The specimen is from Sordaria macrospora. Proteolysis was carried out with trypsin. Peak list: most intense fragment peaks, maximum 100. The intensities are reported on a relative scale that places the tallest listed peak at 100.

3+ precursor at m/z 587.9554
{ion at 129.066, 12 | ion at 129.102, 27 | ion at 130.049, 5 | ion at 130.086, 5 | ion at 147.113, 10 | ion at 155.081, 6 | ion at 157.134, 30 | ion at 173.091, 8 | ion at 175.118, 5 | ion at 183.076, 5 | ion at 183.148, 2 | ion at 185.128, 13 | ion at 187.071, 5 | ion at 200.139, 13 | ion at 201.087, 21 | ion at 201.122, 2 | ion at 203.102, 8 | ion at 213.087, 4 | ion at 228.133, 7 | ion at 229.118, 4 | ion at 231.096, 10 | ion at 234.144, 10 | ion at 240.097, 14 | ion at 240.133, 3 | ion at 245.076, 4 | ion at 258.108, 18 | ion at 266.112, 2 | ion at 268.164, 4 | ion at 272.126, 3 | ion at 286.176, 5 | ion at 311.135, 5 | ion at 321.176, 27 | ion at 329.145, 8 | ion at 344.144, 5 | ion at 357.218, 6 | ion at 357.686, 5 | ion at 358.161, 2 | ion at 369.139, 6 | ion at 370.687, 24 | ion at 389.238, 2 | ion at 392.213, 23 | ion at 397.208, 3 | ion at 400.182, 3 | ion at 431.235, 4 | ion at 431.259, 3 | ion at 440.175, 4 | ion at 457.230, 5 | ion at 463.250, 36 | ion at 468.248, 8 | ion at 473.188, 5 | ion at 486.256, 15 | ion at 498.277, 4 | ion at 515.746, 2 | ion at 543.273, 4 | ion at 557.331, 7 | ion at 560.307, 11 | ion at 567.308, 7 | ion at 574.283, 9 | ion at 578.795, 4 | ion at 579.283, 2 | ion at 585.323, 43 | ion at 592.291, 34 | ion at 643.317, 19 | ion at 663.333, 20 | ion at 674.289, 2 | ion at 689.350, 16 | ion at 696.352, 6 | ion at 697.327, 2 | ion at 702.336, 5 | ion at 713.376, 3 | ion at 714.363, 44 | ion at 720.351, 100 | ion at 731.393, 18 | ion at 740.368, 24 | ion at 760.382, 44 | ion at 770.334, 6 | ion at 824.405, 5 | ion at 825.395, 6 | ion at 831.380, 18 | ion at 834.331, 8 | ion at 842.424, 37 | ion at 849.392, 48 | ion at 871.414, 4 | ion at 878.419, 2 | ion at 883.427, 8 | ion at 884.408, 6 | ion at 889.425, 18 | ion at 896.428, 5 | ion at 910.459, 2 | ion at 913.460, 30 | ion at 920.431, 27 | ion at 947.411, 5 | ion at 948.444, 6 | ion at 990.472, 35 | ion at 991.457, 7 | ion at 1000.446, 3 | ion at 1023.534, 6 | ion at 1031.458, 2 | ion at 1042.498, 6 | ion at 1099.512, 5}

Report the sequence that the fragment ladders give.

The neutral mass calculated from the precursor m/z 587.9554 and charge 3+ is 1760.844 Da.

y series, C-terminal residue first, counted from water plus a proton (19.018):
y1 147.113: +128.095 = K
y2 234.144: +87.031 = S
y3 321.176: +87.032 = S
y4 392.213: +71.037 = A
y5 463.250: +71.037 = A
y6 592.291: +129.041 = E
y7 663.333: +71.042 = A
y8 720.351: +57.018 = G
y9 849.392: +129.041 = E
y10 920.431: +71.039 = A
Delta (MH+ - last y): 841.42 = a gap that this step does not resolve

Start at 1.007 (a proton) and follow the b series from the N-terminus:
b 486.256: +485.249 = a gap that this step does not resolve
b 585.323: +99.067 = V
b 714.363: +129.040 = E
b 842.424: +128.061 = Q
b 913.460: +71.036 = A
b 1042.498: +129.038 = E

That gives [485.249 Da]VEQAEGAEAASSK; these steps do not settle the rest.

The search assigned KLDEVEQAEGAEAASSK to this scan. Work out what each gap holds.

- KLDE: calculated 485.249, observed 485.249
The whole peptide comes to 1760.843 Da, against 1760.844 measured.

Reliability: 0.99
Explained peaks: 129.066 [internal GA], 129.102 [y1-18], 130.086 [y1-17], 147.113 [y1], 173.091 [internal AE-28], 183.076 [internal AE-18], 187.071 [internal EG], 201.087 [internal AE], 201.122 [internal LD-28], 229.118 [internal LD], 234.144 [y2], 240.097 [internal EQ-18], 245.076 [internal DE], 258.108 [internal EQ], 272.126 [internal AEA], 311.135 [internal EQA-18], 321.176 [y3], 329.145 [internal EQA], 344.144 [internal DEV], 357.686 [b6^2], 358.161 [internal LDE], 392.213 [y4], 457.230 [b8^2], 463.250 [y5], 468.248 [b4-18], 473.188 [internal DEVE], 486.256 [b4], 515.746 [y11-18^2], 557.331 [a5], 567.308 [b5-18], 574.283 [y6-18], 585.323 [b5], 592.291 [y6], 663.333 [y7], 696.352 [b6-18], 702.336 [y8-18], 714.363 [b6], 720.351 [y8], 824.405 [b7-18], 825.395 [b7-17], 831.380 [y9-18], 842.424 [b7], 849.392 [y9], 896.428 [b8-17], 913.460 [b8], 920.431 [y10], 1031.458 [y11-17], 1042.498 [b9]